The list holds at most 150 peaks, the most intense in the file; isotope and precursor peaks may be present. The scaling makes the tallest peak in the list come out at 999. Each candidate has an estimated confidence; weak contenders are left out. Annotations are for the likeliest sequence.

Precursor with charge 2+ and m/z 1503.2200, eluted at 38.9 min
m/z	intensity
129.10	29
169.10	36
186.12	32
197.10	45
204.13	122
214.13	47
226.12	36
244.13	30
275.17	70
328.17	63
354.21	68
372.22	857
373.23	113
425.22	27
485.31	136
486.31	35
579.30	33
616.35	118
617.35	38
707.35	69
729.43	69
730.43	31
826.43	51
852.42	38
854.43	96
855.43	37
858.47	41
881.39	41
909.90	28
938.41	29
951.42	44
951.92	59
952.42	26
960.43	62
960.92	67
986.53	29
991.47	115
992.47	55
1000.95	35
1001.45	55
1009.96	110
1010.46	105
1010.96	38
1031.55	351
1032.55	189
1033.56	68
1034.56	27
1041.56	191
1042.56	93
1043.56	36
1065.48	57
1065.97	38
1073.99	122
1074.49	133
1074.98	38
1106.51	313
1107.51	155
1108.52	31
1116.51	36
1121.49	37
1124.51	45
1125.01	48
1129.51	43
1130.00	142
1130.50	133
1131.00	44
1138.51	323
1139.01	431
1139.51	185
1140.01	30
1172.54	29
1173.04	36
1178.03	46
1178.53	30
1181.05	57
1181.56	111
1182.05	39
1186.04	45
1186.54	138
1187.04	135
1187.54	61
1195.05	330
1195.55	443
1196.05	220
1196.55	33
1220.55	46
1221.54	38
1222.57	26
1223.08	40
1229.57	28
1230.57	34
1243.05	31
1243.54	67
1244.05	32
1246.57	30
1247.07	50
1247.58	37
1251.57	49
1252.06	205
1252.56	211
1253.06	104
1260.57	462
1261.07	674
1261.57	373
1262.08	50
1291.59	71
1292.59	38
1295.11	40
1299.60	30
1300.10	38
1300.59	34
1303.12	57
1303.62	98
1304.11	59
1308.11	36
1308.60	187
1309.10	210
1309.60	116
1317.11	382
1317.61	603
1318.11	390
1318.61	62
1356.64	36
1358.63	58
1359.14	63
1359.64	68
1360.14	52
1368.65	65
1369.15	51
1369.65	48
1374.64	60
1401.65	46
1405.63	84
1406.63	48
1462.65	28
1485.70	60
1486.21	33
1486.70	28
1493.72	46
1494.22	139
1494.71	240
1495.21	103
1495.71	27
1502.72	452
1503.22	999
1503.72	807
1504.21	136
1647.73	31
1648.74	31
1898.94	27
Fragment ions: y2 = 204.13 | y3 = 275.17 | y4 = 372.22 | y5 = 485.31 | y6 = 616.35 | y7 = 729.43 | y8 = 858.47 | y9 = 986.53 | y19 = 1898.94 | b2 = 214.13 | b4 = 328.17 | b5 = 425.22 | b7 = 579.30 | b8 = 707.35 | b9 = 854.43 | b10 = 991.47 | b11 = 1106.51 | b12 = 1220.55 | b13 = 1291.59 | b14 = 1405.63 | b15 = 1462.65 | b17 = 1647.73 | b18++ = 881.39 | b19++ = 909.90 | b20++ = 960.43 | b21++ = 1009.96 | b22++ = 1073.99 | b23++ = 1138.51 | b24++ = 1195.05 | b25++ = 1260.57 | b26++ = 1317.11 | y1-H2O = 129.10 | y2-H2O = 186.12 | y4-H2O = 354.21 | y27-H2O++ = 1358.63 | b2-NH3 = 197.10 | b20-H2O++ = 951.42 | b20-NH3++ = 951.92 | b21-H2O++ = 1000.95 | b21-NH3++ = 1001.45 | b22-NH3++ = 1065.48 | b23-H2O++ = 1129.51 | b23-NH3++ = 1130.00 | b24-H2O++ = 1186.04 | b24-NH3++ = 1186.54 | b25-H2O++ = 1251.57 | b25-NH3++ = 1252.06 | b26-H2O++ = 1308.11 | b26-NH3++ = 1308.60 | b27-H2O++ = 1356.64 | a9 = 826.43 | p-H2O++ = 1493.72 | p-NH3++ = 1494.22 | p++ = 1502.72 | internal PA = 169.10 | internal PAG = 226.12 | y4 M+1 = 373.23 | y5 M+1 = 486.31 | y6 M+1 = 617.35 | y7 M+1 = 730.43 | b9 M+1 = 855.43 | b20-NH3++ M+1 = 952.42 | b20++ M+1 = 960.92 | b10 M+1 = 992.47 | b21++ M+1 = 1010.46 | b21++ M+2 = 1010.96 | b22-NH3++ M+1 = 1065.97 | b22++ M+1 = 1074.49 | b11 M+1 = 1107.51 | b11 M+2 = 1108.52 | b23-NH3++ M+1 = 1130.50 | b23-NH3++ M+2 = 1131.00 | b23++ M+1 = 1139.01 | b23++ M+2 = 1139.51 | b23++ M+3 = 1140.01 | b24-NH3++ M+1 = 1187.04 | b24-NH3++ M+2 = 1187.54 | b24++ M+1 = 1195.55 | b24++ M+2 = 1196.05 | b24++ M+3 = 1196.55 | b12 M+1 = 1221.54 | b25-NH3++ M+1 = 1252.56 | b25-NH3++ M+2 = 1253.06 | b25++ M+1 = 1261.07 | b25++ M+2 = 1261.57 | b25++ M+3 = 1262.08 | b13 M+1 = 1292.59 | b26-NH3++ M+1 = 1309.10 | b26-NH3++ M+2 = 1309.60 | b26++ M+1 = 1317.61 | b26++ M+2 = 1318.11 | b26++ M+3 = 1318.61 | y27-H2O++ M+1 = 1359.14 | y27-H2O++ M+2 = 1359.64 | y27-H2O++ M+3 = 1360.14 | b14 M+1 = 1406.63 | p-NH3++ M+1 = 1494.71 | p-NH3++ M+2 = 1495.21 | p-NH3++ M+3 = 1495.71 | p++ M+1 = 1503.22 | p++ M+2 = 1503.72 | p++ M+3 = 1504.21 | b17 M+1 = 1648.74
Leading candidate: GRGGPPGQFHDNANGGQNGTVQEIMIPAGK as its M+1 isotope, highly likely, 90%
Mods: none
Monoisotopic mass: 3003.4369 Da
Matched intensity: 84%
Bond coverage: 24 of 29
Taxon: Homo sapiens
Order not shown by the fragments: G1-R2, P6-G7, G16-Q17, G29-K30

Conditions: Sample organism: Homo sapiens. Proteins were digested with trypsin. Which fragmentation method? HCD.